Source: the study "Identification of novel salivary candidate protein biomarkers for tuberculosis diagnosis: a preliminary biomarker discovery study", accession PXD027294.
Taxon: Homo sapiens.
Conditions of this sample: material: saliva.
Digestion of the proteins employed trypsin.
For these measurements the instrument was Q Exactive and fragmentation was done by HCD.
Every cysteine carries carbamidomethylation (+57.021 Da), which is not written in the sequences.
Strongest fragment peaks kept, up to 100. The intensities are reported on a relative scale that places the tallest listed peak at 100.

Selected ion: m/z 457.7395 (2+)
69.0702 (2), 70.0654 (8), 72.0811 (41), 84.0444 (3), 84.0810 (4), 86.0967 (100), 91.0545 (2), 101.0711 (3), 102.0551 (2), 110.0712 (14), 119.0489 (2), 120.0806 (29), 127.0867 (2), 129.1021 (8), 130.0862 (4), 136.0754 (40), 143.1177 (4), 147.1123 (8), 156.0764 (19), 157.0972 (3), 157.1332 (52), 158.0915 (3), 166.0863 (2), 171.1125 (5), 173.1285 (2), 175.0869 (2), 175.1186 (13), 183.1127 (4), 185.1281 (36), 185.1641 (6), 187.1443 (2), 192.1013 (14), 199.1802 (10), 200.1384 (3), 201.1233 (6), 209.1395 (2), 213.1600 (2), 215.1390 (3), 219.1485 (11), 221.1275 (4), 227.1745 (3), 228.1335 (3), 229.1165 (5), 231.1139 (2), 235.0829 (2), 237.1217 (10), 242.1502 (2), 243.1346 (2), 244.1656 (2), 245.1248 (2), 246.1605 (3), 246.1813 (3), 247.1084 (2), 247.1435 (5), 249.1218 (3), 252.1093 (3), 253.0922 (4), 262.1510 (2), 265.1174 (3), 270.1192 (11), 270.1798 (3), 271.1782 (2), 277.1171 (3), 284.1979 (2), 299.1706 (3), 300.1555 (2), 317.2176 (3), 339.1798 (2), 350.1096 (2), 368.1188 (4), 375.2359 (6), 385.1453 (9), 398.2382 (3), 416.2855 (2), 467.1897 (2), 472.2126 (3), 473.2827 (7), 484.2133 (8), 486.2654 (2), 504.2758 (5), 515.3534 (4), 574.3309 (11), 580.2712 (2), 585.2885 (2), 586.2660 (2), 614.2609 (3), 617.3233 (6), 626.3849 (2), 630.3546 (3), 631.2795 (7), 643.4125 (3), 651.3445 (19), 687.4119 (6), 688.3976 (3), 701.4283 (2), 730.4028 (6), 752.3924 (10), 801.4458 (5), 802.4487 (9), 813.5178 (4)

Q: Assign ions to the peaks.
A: 156.0764 is y1, 270.1192 is y2, 385.1453 is y3, 484.2133 is y4, 631.2795 is y5, 185.1281 is b2, 284.1979 is b3, 252.1093 is y2-H2O, 253.0922 is y2-NH3, 368.1188 is y3-NH3, 467.1897 is y4-NH3, 614.2609 is y5-NH3, 157.1332 is a2, 185.1641 is int LV-CO, 213.1600 is int LV, 219.1485 is int VF-CO, 247.1435 is int VF, 72.0811 is V immonium, 86.0967 is L/I immonium, 110.0712 is H immonium, 120.0806 is F immonium

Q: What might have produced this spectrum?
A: ALVFVDNH
Estimated probability: 0.99

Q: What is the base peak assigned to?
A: m/z 86.0967 is identified as L/I immonium, representing the immonium ion of leucine or isoleucine.

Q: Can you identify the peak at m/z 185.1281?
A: Peak m/z 185.1281 -> b2: the first 2 residues (AL), charge 1+.